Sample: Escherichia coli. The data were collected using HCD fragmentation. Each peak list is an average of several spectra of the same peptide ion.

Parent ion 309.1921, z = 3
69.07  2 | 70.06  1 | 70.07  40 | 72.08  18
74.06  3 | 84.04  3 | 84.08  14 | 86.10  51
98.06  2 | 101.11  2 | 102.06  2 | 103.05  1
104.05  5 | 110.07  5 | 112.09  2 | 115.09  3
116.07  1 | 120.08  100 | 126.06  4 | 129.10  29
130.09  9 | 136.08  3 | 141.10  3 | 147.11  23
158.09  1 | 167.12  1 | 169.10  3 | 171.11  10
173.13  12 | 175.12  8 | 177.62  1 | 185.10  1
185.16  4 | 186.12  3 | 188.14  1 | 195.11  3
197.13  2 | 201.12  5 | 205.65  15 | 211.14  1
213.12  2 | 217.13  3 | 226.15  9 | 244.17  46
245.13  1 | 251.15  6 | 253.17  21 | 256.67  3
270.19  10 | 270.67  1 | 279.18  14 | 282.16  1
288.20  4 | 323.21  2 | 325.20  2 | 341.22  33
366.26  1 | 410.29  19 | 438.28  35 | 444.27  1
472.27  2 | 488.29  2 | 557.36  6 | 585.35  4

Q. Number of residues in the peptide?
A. Residues: 8.

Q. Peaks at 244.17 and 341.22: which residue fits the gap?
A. The spacing comes out at 97.05. That corresponds to proline (P), residue mass 97.05.

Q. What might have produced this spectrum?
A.
1. LRPAFPPK, probability 99%

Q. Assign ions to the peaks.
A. [(70.07, "Imm-P"), (74.06, "y1²⁺"), (84.08, "Imm-K-NH3"), (86.10, "Imm-L/I"), (101.11, "Imm-K"), (112.09, "Imm-R-NH3"), (120.08, "Imm-F"), (129.10, "y1-H2O"), (130.09, "y1-NH3"), (141.10, "int(PA-CO)"), (147.11, "y1"), (167.12, "int(PP-CO)"), (169.10, "int(PA)"), (171.11, "y3²⁺"), (175.12, "b3-H2O²⁺"), (195.11, "int(PP)"), (217.13, "int(FP-CO)"), (226.15, "y2-H2O"), (244.17, "y2"), (245.13, "int(FP)"), (253.17, "b2-NH3"), (270.19, "b2"), (323.21, "y3-H2O"), (325.20, "int(RPA)"), (341.22, "y3"), (410.29, "a4"), (438.28, "b4"), (472.27, "int(RPAF)"), (488.29, "y4"), (557.36, "a5"), (585.35, "b5")]

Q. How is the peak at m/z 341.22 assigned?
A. The ion y3 gives the peak at m/z 341.22; it corresponds to the last 3 residues (PPK), charge 1+.

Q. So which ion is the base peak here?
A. The m/z 120.08 peak is Imm-F, meaning the immonium ion of phenylalanine.

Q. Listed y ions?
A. y1, y2, y3 and y4.